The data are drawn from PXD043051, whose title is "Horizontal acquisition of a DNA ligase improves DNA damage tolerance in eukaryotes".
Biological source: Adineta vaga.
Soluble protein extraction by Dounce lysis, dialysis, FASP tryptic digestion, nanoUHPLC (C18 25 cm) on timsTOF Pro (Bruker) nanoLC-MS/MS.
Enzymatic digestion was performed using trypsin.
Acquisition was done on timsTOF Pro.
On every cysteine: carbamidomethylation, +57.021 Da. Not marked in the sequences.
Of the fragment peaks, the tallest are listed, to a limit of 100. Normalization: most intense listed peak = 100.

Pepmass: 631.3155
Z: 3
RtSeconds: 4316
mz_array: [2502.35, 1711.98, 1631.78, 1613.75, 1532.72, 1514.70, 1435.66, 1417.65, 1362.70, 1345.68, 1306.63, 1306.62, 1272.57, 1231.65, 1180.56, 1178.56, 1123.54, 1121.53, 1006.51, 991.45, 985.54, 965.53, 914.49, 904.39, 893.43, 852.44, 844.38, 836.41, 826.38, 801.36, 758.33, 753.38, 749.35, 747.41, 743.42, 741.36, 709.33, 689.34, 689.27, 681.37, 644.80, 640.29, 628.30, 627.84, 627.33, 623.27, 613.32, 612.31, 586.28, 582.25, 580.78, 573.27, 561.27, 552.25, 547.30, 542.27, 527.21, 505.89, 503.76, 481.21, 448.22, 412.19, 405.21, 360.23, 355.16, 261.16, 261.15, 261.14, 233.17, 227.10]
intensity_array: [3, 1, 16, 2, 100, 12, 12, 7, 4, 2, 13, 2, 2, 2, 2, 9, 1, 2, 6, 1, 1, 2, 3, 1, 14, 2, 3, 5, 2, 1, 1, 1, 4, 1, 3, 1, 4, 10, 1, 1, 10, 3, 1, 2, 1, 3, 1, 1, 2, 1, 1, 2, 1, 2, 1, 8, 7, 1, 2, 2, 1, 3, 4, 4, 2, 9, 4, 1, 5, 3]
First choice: FIVPEQGDLGFFHTER (prob. 99%)
Modifications: none; Chemical formula: C88H126N22O25; Monoisotopic mass: 1890.9264 Da; Mass error: -0.9 ppm; Intensity explained: 70%; Bonds covered: 12 of 15; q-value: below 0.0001; Protein match: Carboxypeptidase (EDS130_LOCUS41902, A0A813YDE1); Position in protein: 452-467; Residues the ladder does not order: F1-I2, T14-R16
Labelled peaks: 227.10 is int. PE; 233.17 is a2+; 261.16 is b2+; 355.16 is int. PEQ; 360.23 is b3+; 405.21 is y3+; 412.19 is int. PEQG; 503.76 is y8++; 527.21 is int. PEQGD; 542.27 is y4+; 561.27 is y9++; 580.78 is y10-H2O++; 689.34 is y5+; 709.33 is y12-H2O++; 836.41 is y6+; 893.43 is y7+; 1006.51 is y8+; 1178.56 is y10+; 1306.62 is y11+; 1417.65 is y12-H2O+; 1435.66 is y12+; 1514.70 is y13-H2O+; 1532.72 is y13+; 1631.78 is y14+